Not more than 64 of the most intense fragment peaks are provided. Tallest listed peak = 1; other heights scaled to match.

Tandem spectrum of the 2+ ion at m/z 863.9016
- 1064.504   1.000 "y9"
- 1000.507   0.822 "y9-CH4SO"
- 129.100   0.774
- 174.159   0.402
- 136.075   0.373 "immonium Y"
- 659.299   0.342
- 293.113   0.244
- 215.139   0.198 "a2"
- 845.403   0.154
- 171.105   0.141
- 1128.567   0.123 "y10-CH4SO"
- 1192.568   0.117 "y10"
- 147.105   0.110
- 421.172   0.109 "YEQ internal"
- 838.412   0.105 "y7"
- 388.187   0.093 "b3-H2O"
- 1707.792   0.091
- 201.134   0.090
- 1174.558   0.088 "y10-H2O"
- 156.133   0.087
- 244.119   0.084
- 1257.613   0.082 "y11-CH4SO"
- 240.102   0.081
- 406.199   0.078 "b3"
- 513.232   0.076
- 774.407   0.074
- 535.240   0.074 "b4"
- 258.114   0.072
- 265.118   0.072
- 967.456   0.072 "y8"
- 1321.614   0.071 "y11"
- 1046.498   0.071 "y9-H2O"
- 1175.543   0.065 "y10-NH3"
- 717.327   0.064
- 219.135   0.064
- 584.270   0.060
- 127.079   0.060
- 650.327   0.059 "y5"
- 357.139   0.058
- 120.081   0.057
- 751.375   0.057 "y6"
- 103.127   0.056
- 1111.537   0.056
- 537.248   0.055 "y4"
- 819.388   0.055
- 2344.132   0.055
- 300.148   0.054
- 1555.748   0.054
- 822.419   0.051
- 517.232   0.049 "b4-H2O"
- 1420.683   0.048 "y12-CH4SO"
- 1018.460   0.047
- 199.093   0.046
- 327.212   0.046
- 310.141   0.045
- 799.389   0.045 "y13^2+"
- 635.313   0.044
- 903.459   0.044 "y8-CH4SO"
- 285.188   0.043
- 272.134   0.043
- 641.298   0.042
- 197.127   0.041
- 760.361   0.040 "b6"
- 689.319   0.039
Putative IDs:
  EIYEQPESTLNTM[Oxidation]R (98%)
Molecular formula: C72H115N19O28S
Mass error: +0.4 ppm
Share of listed intensity explained: 49%
Bonds covered: 9 of 13
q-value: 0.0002
Neutral mass: 1725.789 Da
Residues whose order the peaks leave open: I2-Y3, N11-R14

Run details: Protein cleavage by trypsin.